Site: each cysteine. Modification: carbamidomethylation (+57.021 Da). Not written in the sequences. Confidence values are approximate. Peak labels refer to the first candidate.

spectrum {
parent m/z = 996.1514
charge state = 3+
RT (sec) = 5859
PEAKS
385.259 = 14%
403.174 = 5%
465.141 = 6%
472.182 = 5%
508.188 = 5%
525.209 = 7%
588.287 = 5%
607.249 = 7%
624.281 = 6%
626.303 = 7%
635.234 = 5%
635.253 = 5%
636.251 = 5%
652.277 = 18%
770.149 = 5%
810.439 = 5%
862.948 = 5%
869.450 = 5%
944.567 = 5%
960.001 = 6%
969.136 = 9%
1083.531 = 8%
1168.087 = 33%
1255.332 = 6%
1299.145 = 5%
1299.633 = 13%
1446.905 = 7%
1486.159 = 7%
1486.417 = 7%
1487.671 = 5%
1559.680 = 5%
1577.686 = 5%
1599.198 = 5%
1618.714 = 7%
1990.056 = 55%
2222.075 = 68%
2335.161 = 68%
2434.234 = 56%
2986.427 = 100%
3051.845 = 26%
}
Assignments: 385.259 = y3, 624.281 = a6, 635.253 = b6-NH3, 652.277 = b6, 960.001 = y16(2+), 1168.087 = y20(2+), 1299.145 = y22(2+), 1577.686 = b15-NH3, 2222.075 = y19, 2335.161 = y20, 2434.234 = y21, 2986.427 = precursor
Match: AGNM(+15.99)YVLGDMVNIEASVM(+15.99)QYFHVPLR
Chance of being right: 55%

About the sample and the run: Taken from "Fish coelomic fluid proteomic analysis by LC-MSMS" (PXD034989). The peptides come from proteins digested with trypsin. The peptides were measured on timsTOF Pro.